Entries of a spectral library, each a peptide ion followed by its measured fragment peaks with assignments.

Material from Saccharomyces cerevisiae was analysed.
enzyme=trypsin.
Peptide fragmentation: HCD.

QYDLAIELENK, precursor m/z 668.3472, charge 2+
101.071 34 a1
102.055 35 immonium E
110.072 14
120.081 63
129.103 75 y1-H2O
130.087 18 y1-NH3
136.076 57 immonium Y
141.066 11
147.113 42 y1
159.092 48
201.126 19
219.115 11
226.121 22
243.135 29 int(IE)
244.132 19 y2-NH3
246.125 34
247.109 80
261.157 85 y2
264.136 64 a2
270.110 19
274.120 14 b2-H2O
275.104 34 b2-NH3
292.130 15 b2
300.154 16 int(DLA)
301.189 17
314.173 20 int(AIE)
333.194 45
336.140 38
372.182 31
389.147 37 b3-H2O
390.135 46 b3-NH3
390.203 29 y3
407.157 16 b3
427.256 11 int(LAIE)
456.297 14
475.220 31
480.262 13
502.231 18 b4-H2O
503.216 28 b4-NH3
503.290 43 y4
522.220 12
537.284 12
542.289 12
569.307 14
573.270 40 b5-H2O
574.258 27 b5-NH3
576.317 26
596.391 45
614.314 16 y5-H2O
632.328 66 y5
650.344 13
659.340 44 prec-H2O(2+)
683.387 12
686.355 20 b6-H2O
739.381 42
745.412 84 y6
815.399 42 b7-H2O
816.447 100 y7
902.444 34
928.479 16 b8-H2O
929.528 31 y8
1044.566 43 y9
1049.512 21
1057.525 17 b9-H2O
Posterior probability: 99%

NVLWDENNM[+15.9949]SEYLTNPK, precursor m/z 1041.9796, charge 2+
118.883 8
127.087 13
129.103 12 y1-H2O
141.104 14
147.114 14 y1
154.713 9
159.093 25 immonium W
175.121 9
186.125 93 a2
212.543 9
214.120 100 b2
244.167 54 y2
277.626 9
300.171 14 int(LW)
327.204 62 b3
358.210 23 y3
415.205 10
459.261 29 y4
572.341 14 y5
703.398 9
735.410 27 y6
810.003 11
951.484 16 y8
1032.512 9
1093.207 9
1098.484 11
1212.554 16 y10
1326.609 21 y11
1391.624 10
1455.647 15 y12
1506.671 23 y13-CH4SO
1553.674 11
1570.679 21 y13
1692.815 13
Posterior probability: 99%

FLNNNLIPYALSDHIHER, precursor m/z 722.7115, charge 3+
102.056 12 immonium E
110.072 18 immonium H
120.081 100 immonium F
129.103 22
130.088 11
136.076 24 immonium Y
147.115 23
159.093 9
171.149 8
173.130 23
175.118 15 y1
199.182 19
200.142 8
201.124 11
208.109 20
215.140 42
228.136 13
229.095 33
231.089 33
233.133 10
233.166 42 a2
243.135 43
244.167 22
261.126 8
261.161 13 b2
332.162 19 int(PYA)
337.146 9
342.178 10 int(LNN)
343.139 10 int(NNN)
390.205 12
411.205 8
414.274 32
439.197 11
456.225 19 int(LNNN)
503.765 10 y8(2+)
507.261 8
515.323 13
539.276 11 y9(2+)
620.809 11 y10(2+)
628.406 12
669.340 64 y11(2+)
691.364 27 y5
705.345 10
725.882 22 y12(2+)
726.374 15
742.449 28
762.854 8
792.442 12
795.417 9
813.486 25
893.429 26 y7
894.454 7
960.550 61
1006.518 12 y8
1025.542 10
1064.477 10
1077.535 18 y9
1089.591 11 b9
1212.624 12
1213.616 20
1236.622 13
1240.614 12 y10
1337.668 70 y11
1339.688 17
Posterior probability: 99%

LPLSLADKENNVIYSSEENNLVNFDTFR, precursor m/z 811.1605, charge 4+
101.072 5
102.056 16 immonium E
120.082 10 immonium F
129.103 7
136.076 24 immonium Y
147.078 9
147.102 5
175.120 12 y1
183.149 17 a2
185.166 7
200.141 5
211.144 17 b2
214.118 5 int(NV)
226.084 6
229.094 7 int(NN)
240.135 6
249.162 5
322.192 5 y2
324.230 5 b3
411.263 6 b4
423.238 18 y3
456.322 5
506.343 6 b5-H2O
538.265 15 y4
589.815 7 b11-NH3(2+)
591.311 6
598.323 5 b11(2+)
598.820 5 b11(2+) isotope
633.860 13
639.349 15 b12-NH3(2+)
647.858 12 b12(2+)
685.333 22 y5
690.902 5
695.883 6 b13-NH3(2+)
704.401 10 b13(2+)
710.408 6 b7
715.391 5
729.900 5
767.399 6
782.358 12 y6-NH3
785.923 5 b14(2+)
786.430 6 b14(2+) isotope
799.377 98 y6
802.916 6
807.284 7
824.320 7
880.471 5
881.439 8
898.445 100 y7
909.410 7 y15-NH3(2+)
937.403 5
1002.516 7
1011.535 13 y8
1059.560 5
1108.046 5
1125.581 11 y9
1181.592 9
1197.640 5
1239.633 7 y10
1294.716 15 b12
1295.697 10
1407.778 14 b13
1408.802 9
1409.775 5
Posterior probability: 99%

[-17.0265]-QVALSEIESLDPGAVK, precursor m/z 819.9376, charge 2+
102.056 3 immonium E
110.072 3
120.081 29
129.103 4 y1-H2O
130.087 4 y1-NH3
136.076 6
147.114 8 y1
166.087 5
183.114 4 a2
187.072 2
201.124 5 int(LS)
215.140 4 int(EI-CO)
217.082 9 int(SE)
226.119 6 int(PGA)
235.109 2
243.136 5 int(EI)
246.183 6 y2
249.126 2
253.120 6
254.152 5 a3
272.163 4 int(ALS)
282.146 11 b3
297.194 6
312.156 5 int(LSE-H2O)
317.221 3 y3
325.189 10 int(PGAV)
330.166 7 int(LSE)
367.236 21 a4
374.243 3 y4
395.231 33 b4
424.227 3
441.204 3
459.212 3 int(SEIE)
464.254 10 b5-H2O
471.295 100 y5
482.264 14 b5
526.276 2
586.322 18 y6
593.298 14 b6-H2O
611.303 6 b6
670.311 3
699.403 7 y7
700.376 5
724.388 4 b7
756.443 5
769.384 3
783.391 2
786.439 25 y8
847.441 9
897.464 5 y9-H2O
915.481 34 y9
966.526 6
994.518 8
1005.547 2
1028.568 21 y10
1051.532 14
1139.601 3 y11-H2O
1157.612 11 y11
1170.605 7
1198.613 7
1226.630 3 y12-H2O
1244.644 20 y12
1271.661 4
1299.656 2
Posterior probability: 99%